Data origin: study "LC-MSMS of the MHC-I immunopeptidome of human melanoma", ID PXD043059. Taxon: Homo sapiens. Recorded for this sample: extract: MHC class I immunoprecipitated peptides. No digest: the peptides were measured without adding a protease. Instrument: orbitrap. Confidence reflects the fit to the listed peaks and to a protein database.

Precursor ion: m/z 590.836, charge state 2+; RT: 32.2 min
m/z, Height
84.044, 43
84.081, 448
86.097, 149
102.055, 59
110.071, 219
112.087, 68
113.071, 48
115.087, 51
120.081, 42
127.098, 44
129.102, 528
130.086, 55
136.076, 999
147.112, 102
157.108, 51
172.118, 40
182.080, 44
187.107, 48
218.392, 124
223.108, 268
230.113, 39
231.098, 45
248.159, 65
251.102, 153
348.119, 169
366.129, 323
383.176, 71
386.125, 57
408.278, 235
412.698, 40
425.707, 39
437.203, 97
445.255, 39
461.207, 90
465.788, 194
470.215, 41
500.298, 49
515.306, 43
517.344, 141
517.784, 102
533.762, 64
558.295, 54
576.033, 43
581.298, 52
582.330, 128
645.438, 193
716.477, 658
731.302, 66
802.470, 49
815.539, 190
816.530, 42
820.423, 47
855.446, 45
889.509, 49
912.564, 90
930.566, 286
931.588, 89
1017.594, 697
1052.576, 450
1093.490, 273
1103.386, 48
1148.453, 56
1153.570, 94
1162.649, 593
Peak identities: 136.076 -> Y immonium | 1017.594 -> y9+ | 716.477 -> y6+ | 129.102 -> y1-H2O+ | 84.081 -> K-NH3 immonium | 366.129 -> b3+ | 930.566 -> y8+ | 223.108 -> a2+ | 408.278 -> y7++ | 465.788 -> y8++ | 645.438 -> y5+ | 815.539 -> y7+ | 348.119 -> b3-H2O+ | 251.102 -> b2+ | 86.097 -> L/I immonium | 517.344 -> y4+ | 582.330 -> parent-NH3++ | 517.784 -> b9++ | 147.112 -> y1+ | 912.564 -> y8-H2O+ | 112.087 -> R-NH3 immonium | 248.159 -> y2+ | 130.086 -> y1-NH3+ | 500.298 -> y9-H2O++ | 820.423 -> b7+
Rank 1: YSDVAKRLTK [secure]
Mods: none
Intensity explained: 65%
Bonds covered: 9 of 9
Species: Homo sapiens
Neutral mass: 1179.657 Da